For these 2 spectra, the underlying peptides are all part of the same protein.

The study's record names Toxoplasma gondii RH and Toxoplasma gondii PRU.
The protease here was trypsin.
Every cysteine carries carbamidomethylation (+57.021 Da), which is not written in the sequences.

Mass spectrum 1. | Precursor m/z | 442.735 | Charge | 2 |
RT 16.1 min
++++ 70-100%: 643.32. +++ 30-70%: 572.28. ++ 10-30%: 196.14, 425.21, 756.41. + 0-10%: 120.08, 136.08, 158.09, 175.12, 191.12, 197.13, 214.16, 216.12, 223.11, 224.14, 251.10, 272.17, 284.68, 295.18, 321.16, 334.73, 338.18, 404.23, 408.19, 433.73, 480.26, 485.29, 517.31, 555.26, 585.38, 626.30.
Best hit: QLAFSYR
How sure: confident, 99%
Other candidates: none found
Annotated peaks: 643.32 is y5 | 572.28 is y4 | 425.21 is y3 | 756.41 is y6 | 433.73 is prec-H2O++ | 120.08 is immonium F | 175.12 is y1 | 224.14 is b2-H2O | 214.16 is a2 | 555.26 is y4-NH3 | 408.19 is y3-NH3 | 338.18 is y2 | 321.16 is y2-NH3 | 136.08 is immonium Y | 626.30 is y5-NH3 | 295.18 is b3-H2O | 223.11 is internal SY-CO | 158.09 is y1-NH3 | 251.10 is internal SY

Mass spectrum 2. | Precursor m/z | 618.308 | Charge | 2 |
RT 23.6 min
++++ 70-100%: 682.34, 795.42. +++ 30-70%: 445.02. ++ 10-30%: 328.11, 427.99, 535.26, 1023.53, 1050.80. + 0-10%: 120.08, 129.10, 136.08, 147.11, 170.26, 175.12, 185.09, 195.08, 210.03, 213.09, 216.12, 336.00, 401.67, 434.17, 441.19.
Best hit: DPDLLFSLCR
How sure: confident, 99%
Other candidates: none found
Annotated peaks: 795.42 is y6 | 682.34 is y5 | 328.11 is b3 | 1023.53 is y8 | 535.26 is y4 | 213.09 is b2 | 441.19 is b4 | 185.09 is a2 | 175.12 is y1 | 120.08 is immonium F | 195.08 is b2-H2O

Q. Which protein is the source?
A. Myosin-D (Q9XYF6, Toxoplasma gondii).

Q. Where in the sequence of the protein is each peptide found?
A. DPDLLFSLCR (45-54), QLAFSYR (699-705).

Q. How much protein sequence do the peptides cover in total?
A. They account for 17 of the protein's 822 residues (2%).